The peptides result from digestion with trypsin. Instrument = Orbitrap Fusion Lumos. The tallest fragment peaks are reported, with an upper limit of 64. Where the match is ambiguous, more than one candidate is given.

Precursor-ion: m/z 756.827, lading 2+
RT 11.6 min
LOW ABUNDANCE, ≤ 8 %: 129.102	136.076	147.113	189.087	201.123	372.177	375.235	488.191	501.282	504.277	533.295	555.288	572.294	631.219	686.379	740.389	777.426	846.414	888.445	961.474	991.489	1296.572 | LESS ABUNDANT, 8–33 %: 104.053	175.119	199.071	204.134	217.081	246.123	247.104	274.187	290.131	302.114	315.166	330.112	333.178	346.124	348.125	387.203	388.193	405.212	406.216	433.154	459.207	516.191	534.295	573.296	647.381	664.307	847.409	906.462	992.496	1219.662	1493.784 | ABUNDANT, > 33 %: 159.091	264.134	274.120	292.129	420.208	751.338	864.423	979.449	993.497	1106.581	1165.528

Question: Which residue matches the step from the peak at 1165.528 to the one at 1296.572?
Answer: A difference of 131.044 is observed; it matches methionine (M), residue mass 131.040.

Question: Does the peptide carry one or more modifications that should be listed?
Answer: Yes. Modification(s): carbamidomethylation on C8.

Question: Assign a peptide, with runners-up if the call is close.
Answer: ESMWDLSC[Carbamidomethyl]ETVR
Estimated confidence: 0.99

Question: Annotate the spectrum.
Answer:
979.449,y(8)
751.338,y(6)
864.423,y(7)
1165.528,y(9)
159.091,Imm-W
274.120,internal WD-CO
104.053,Imm-M
664.307,y(5)
199.071,b(2)-H2O
175.119,y(1)
217.081,b(2)
330.112,b(3)-H2O
302.114,internal WD
274.187,y(2)
433.154,internal MWD
516.191,b(4)-H2O
348.125,b(3)
375.235,y(3)
1296.572,y(10)
504.277,y(4)
846.414,y(7)-H2O
189.087,a(2)
201.123,internal LS
631.219,b(5)-H2O

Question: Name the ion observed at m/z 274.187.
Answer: The ion y(2) accounts for m/z 274.187: the last 2 residues (VR), charge 1+.